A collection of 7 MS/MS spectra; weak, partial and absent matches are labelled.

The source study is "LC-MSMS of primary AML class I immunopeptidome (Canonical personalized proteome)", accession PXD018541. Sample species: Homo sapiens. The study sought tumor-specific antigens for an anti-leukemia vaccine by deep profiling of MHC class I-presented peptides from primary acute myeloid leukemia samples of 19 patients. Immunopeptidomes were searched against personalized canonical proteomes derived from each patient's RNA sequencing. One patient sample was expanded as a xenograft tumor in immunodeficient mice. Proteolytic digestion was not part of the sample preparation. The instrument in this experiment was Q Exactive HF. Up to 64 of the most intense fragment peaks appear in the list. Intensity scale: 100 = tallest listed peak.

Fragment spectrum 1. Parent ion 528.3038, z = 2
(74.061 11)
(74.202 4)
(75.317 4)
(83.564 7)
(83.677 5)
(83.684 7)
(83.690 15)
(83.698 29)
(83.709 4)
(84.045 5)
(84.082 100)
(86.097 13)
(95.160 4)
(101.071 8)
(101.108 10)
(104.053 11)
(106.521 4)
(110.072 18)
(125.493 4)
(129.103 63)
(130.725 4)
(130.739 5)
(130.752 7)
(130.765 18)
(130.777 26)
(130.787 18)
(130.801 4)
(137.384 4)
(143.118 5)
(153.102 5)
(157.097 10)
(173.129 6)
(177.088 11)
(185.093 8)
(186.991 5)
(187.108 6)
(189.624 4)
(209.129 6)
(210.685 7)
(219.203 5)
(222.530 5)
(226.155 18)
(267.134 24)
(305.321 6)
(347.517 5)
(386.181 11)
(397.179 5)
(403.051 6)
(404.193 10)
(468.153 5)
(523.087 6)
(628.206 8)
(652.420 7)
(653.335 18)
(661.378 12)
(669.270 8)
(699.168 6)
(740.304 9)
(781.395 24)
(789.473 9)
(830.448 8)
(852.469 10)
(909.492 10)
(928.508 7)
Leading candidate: KPKNAIHTF (fairly high, 90%)
Molecular formula: C49H78N14O12 | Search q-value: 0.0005 | Observed mass: 1054.593 Da
Fragment annotation:
(74.061 11) <immonium T>
(74.202 4) <none>
(75.317 4) <none>
(83.564 7) <none>
(83.677 5) <none>
(83.684 7) <none>
(83.690 15) <none>
(83.698 29) <none>
(83.709 4) <none>
(84.045 5) <none>
(84.082 100) <immonium K-NH3>
(86.097 13) <immonium L/I>
(95.160 4) <none>
(101.071 8) <none>
(101.108 10) <a1>
(104.053 11) <none>
(106.521 4) <none>
(110.072 18) <immonium H>
(125.493 4) <none>
(129.103 63) <none>
(130.725 4) <none>
(130.739 5) <none>
(130.752 7) <none>
(130.765 18) <none>
(130.777 26) <none>
(130.787 18) <none>
(130.801 4) <none>
(137.384 4) <none>
(143.118 5) <none>
(153.102 5) <none>
(157.097 10) <none>
(173.129 6) <none>
(177.088 11) <none>
(185.093 8) <none>
(186.991 5) <none>
(187.108 6) <none>
(189.624 4) <none>
(209.129 6) <b2-NH3>
(210.685 7) <none>
(219.203 5) <none>
(222.530 5) <none>
(226.155 18) <b2>
(267.134 24) <y2>
(305.321 6) <none>
(347.517 5) <none>
(386.181 11) <y3-H2O>
(397.179 5) <none>
(403.051 6) <none>
(404.193 10) <y3>
(468.153 5) <none>
(523.087 6) <none>
(628.206 8) <none>
(652.420 7) <b6>
(653.335 18) <none>
(661.378 12) <none>
(669.270 8) <none>
(699.168 6) <none>
(740.304 9) <none>
(781.395 24) <none>
(789.473 9) <b7>
(830.448 8) <y7>
(852.469 10) <none>
(909.492 10) <y8-H2O>
(928.508 7) <none>

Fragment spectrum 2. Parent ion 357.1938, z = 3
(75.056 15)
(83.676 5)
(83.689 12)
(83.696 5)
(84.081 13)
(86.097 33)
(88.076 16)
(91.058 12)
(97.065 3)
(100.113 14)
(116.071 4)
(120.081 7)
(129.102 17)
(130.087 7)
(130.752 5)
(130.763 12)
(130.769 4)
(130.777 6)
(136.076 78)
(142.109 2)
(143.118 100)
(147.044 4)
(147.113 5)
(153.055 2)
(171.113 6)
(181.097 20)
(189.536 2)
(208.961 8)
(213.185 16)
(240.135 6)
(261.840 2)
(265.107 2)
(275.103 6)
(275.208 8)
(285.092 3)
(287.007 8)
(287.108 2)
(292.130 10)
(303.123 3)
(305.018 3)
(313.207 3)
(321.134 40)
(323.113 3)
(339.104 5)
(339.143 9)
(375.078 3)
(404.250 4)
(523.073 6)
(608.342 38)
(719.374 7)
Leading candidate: GIYQGFEKK (high, 99%)
Molecular formula: C50H76N12O14 | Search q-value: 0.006 | Observed mass: 1068.560 Da
Fragment annotation:
(75.056 15) <none>
(83.676 5) <none>
(83.689 12) <none>
(83.696 5) <none>
(84.081 13) <immonium K-NH3>
(86.097 33) <immonium L/I>
(88.076 16) <none>
(91.058 12) <none>
(97.065 3) <none>
(100.113 14) <none>
(116.071 4) <none>
(120.081 7) <immonium F>
(129.102 17) <y1-H2O>
(130.087 7) <y1-NH3>
(130.752 5) <none>
(130.763 12) <none>
(130.769 4) <none>
(130.777 6) <none>
(136.076 78) <immonium Y>
(142.109 2) <none>
(143.118 100) <a2>
(147.044 4) <none>
(147.113 5) <y1>
(153.055 2) <none>
(171.113 6) <b2>
(181.097 20) <none>
(189.536 2) <none>
(208.961 8) <none>
(213.185 16) <none>
(240.135 6) <none>
(261.840 2) <none>
(265.107 2) <none>
(275.103 6) <none>
(275.208 8) <y2>
(285.092 3) <none>
(287.007 8) <none>
(287.108 2) <none>
(292.130 10) <int(YQ)>
(303.123 3) <none>
(305.018 3) <none>
(313.207 3) <none>
(321.134 40) <none>
(323.113 3) <none>
(339.104 5) <none>
(339.143 9) <none>
(375.078 3) <none>
(404.250 4) <y3>
(523.073 6) <none>
(608.342 38) <y5>
(719.374 7) <y6-NH3>

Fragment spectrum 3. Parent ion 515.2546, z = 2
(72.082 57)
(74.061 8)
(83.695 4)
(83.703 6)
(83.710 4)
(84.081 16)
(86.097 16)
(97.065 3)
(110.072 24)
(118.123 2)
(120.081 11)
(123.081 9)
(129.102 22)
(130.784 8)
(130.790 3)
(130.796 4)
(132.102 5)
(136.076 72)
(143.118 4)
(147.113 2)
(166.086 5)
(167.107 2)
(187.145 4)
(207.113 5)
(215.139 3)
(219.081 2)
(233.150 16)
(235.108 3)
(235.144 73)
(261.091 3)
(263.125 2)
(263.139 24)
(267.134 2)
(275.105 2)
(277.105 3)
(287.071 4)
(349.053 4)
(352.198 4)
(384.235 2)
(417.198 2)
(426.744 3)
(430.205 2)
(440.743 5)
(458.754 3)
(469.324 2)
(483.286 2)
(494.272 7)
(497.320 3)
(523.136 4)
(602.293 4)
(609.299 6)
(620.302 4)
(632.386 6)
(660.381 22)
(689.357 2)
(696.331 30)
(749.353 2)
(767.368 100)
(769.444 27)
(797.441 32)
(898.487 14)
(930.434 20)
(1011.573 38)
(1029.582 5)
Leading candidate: VYASDRATF (high, 99%)
Molecular formula: C46H68N12O15 | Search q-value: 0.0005 | Observed mass: 1028.495 Da
Fragment annotation:
(72.082 57) <immonium V>
(74.061 8) <immonium T>
(83.695 4) <none>
(83.703 6) <none>
(83.710 4) <none>
(84.081 16) <none>
(86.097 16) <none>
(97.065 3) <none>
(110.072 24) <none>
(118.123 2) <none>
(120.081 11) <immonium F>
(123.081 9) <none>
(129.102 22) <none>
(130.784 8) <none>
(130.790 3) <none>
(130.796 4) <none>
(132.102 5) <none>
(136.076 72) <immonium Y>
(143.118 4) <none>
(147.113 2) <none>
(166.086 5) <y1>
(167.107 2) <none>
(187.145 4) <none>
(207.113 5) <int(YA-CO)>
(215.139 3) <none>
(219.081 2) <none>
(233.150 16) <none>
(235.108 3) <int(YA)>
(235.144 73) <a2>
(261.091 3) <none>
(263.125 2) <none>
(263.139 24) <b2>
(267.134 2) <y2>
(275.105 2) <none>
(277.105 3) <none>
(287.071 4) <none>
(349.053 4) <none>
(352.198 4) <none>
(384.235 2) <none>
(417.198 2) <none>
(426.744 3) <none>
(430.205 2) <int(ASDR)>
(440.743 5) <none>
(458.754 3) <none>
(469.324 2) <none>
(483.286 2) <none>
(494.272 7) <y4>
(497.320 3) <none>
(523.136 4) <none>
(602.293 4) <none>
(609.299 6) <y5>
(620.302 4) <none>
(632.386 6) <none>
(660.381 22) <none>
(689.357 2) <none>
(696.331 30) <y6>
(749.353 2) <y7-H2O>
(767.368 100) <y7>
(769.444 27) <none>
(797.441 32) <none>
(898.487 14) <none>
(930.434 20) <y8>
(1011.573 38) <none>
(1029.582 5) <none>

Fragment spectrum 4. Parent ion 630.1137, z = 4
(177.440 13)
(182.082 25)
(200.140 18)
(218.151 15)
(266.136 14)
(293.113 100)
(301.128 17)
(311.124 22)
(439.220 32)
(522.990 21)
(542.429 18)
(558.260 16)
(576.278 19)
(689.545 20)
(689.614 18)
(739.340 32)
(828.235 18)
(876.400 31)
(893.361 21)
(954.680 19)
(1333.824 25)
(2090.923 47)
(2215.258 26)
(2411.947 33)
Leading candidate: RKARRKLIYEKAKHYHKEY (fairly high, 90%)
Molecular formula: C115H185N37O27 | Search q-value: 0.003 | Observed mass: 2516.426 Da
Fragment annotation:
(177.440 13) <none>
(182.082 25) <y1>
(200.140 18) <int(KA)>
(218.151 15) <none>
(266.136 14) <none>
(293.113 100) <y2-H2O>
(301.128 17) <int(HY)>
(311.124 22) <y2>
(439.220 32) <y3>
(522.990 21) <none>
(542.429 18) <none>
(558.260 16) <none>
(576.278 19) <y4>
(689.545 20) <none>
(689.614 18) <none>
(739.340 32) <y5>
(828.235 18) <none>
(876.400 31) <y6>
(893.361 21) <none>
(954.680 19) <none>
(1333.824 25) <none>
(2090.923 47) <none>
(2215.258 26) <none>
(2411.947 33) <none>

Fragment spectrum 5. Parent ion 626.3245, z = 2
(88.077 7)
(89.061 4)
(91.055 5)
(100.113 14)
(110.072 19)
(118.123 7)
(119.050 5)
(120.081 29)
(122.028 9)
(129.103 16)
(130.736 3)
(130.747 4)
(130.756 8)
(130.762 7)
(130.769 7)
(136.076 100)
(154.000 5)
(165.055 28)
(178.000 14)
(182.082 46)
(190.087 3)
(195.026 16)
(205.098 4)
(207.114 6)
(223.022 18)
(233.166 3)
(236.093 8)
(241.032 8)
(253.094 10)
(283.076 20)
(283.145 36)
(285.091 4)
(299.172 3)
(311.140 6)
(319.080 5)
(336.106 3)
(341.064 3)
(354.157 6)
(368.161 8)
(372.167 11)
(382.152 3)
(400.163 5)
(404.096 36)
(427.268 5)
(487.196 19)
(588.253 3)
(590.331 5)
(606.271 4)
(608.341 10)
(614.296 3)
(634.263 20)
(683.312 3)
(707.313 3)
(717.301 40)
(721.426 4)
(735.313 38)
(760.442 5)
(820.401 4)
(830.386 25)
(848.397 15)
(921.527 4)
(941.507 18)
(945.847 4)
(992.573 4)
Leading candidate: YFGYIKQGLY (high, 99%)
Molecular formula: C63H86N12O15 | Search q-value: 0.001 | Observed mass: 1250.634 Da
Fragment annotation:
(88.077 7) <none>
(89.061 4) <none>
(91.055 5) <none>
(100.113 14) <none>
(110.072 19) <none>
(118.123 7) <none>
(119.050 5) <none>
(120.081 29) <immonium F>
(122.028 9) <none>
(129.103 16) <none>
(130.736 3) <none>
(130.747 4) <none>
(130.756 8) <none>
(130.762 7) <none>
(130.769 7) <none>
(136.076 100) <immonium Y>
(154.000 5) <none>
(165.055 28) <none>
(178.000 14) <none>
(182.082 46) <y1>
(190.087 3) <none>
(195.026 16) <none>
(205.098 4) <none>
(207.114 6) <none>
(223.022 18) <none>
(233.166 3) <none>
(236.093 8) <none>
(241.032 8) <none>
(253.094 10) <none>
(283.076 20) <none>
(283.145 36) <a2>
(285.091 4) <none>
(299.172 3) <int(QGL)>
(311.140 6) <b2>
(319.080 5) <none>
(336.106 3) <none>
(341.064 3) <none>
(354.157 6) <none>
(368.161 8) <b3>
(372.167 11) <none>
(382.152 3) <none>
(400.163 5) <none>
(404.096 36) <none>
(427.268 5) <int(IKQG)>
(487.196 19) <none>
(588.253 3) <none>
(590.331 5) <none>
(606.271 4) <none>
(608.341 10) <y5>
(614.296 3) <none>
(634.263 20) <none>
(683.312 3) <none>
(707.313 3) <none>
(717.301 40) <none>
(721.426 4) <y6>
(735.313 38) <none>
(760.442 5) <none>
(820.401 4) <none>
(830.386 25) <none>
(848.397 15) <none>
(921.527 4) <none>
(941.507 18) <y8>
(945.847 4) <none>
(992.573 4) <none>

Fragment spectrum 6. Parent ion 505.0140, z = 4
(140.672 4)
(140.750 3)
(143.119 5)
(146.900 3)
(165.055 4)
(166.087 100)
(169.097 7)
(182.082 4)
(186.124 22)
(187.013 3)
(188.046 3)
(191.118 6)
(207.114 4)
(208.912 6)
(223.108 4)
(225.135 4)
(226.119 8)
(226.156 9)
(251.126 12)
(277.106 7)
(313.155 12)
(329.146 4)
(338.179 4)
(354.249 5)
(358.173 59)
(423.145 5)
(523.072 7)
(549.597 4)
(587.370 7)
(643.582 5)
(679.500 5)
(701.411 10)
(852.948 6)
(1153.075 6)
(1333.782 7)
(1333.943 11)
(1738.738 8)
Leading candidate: GKGDPKKPRGKM[Oxidation]SSYAFF (low, 60%)
Observed mass: 2016.027 Da
Fragment annotation:
(140.672 4) <none>
(140.750 3) <none>
(143.119 5) <none>
(146.900 3) <none>
(165.055 4) <none>
(166.087 100) <y1>
(169.097 7) <b2-NH3>
(182.082 4) <none>
(186.124 22) <b2>
(187.013 3) <none>
(188.046 3) <none>
(191.118 6) <none>
(207.114 4) <none>
(208.912 6) <none>
(223.108 4) <none>
(225.135 4) <b3-H2O>
(226.119 8) <b3-NH3>
(226.156 9) <int(PK)>
(251.126 12) <none>
(277.106 7) <none>
(313.155 12) <y2>
(329.146 4) <none>
(338.179 4) <none>
(354.249 5) <int(PKK)>
(358.173 59) <b4>
(423.145 5) <none>
(523.072 7) <none>
(549.597 4) <none>
(587.370 7) <none>
(643.582 5) <none>
(679.500 5) <none>
(701.411 10) <none>
(852.948 6) <b16^2>
(1153.075 6) <none>
(1333.782 7) <none>
(1333.943 11) <none>
(1738.738 8) <none>

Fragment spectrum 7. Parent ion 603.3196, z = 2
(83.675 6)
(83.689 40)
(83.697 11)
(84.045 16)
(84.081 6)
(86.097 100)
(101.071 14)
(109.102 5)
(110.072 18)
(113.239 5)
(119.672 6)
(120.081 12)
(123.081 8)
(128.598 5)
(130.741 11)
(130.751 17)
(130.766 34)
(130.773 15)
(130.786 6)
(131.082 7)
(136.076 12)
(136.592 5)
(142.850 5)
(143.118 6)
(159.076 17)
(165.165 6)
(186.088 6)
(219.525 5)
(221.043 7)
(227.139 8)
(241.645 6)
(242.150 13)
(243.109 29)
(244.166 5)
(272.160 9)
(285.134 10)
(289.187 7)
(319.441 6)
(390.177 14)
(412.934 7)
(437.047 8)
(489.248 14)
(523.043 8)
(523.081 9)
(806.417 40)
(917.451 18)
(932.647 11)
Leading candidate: TGLQGFLVFHS (high, 99%)
Molecular formula: C57H84N14O15 | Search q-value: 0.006 | Observed mass: 1204.625 Da
Fragment annotation:
(83.675 6) <none>
(83.689 40) <none>
(83.697 11) <none>
(84.045 16) <immonium Q-NH3>
(84.081 6) <none>
(86.097 100) <immonium L/I>
(101.071 14) <immonium Q>
(109.102 5) <none>
(110.072 18) <immonium H>
(113.239 5) <none>
(119.672 6) <none>
(120.081 12) <immonium F>
(123.081 8) <none>
(128.598 5) <none>
(130.741 11) <none>
(130.751 17) <none>
(130.766 34) <none>
(130.773 15) <none>
(130.786 6) <none>
(131.082 7) <a2>
(136.076 12) <none>
(136.592 5) <none>
(142.850 5) <none>
(143.118 6) <none>
(159.076 17) <b2>
(165.165 6) <none>
(186.088 6) <int(QG)>
(219.525 5) <none>
(221.043 7) <none>
(227.139 8) <none>
(241.645 6) <none>
(242.150 13) <int(LQ)>
(243.109 29) <y2>
(244.166 5) <a3>
(272.160 9) <b3>
(285.134 10) <int(FH)>
(289.187 7) <none>
(319.441 6) <none>
(390.177 14) <y3>
(412.934 7) <none>
(437.047 8) <none>
(489.248 14) <y4>
(523.043 8) <none>
(523.081 9) <none>
(806.417 40) <y7>
(917.451 18) <y8-NH3>
(932.647 11) <none>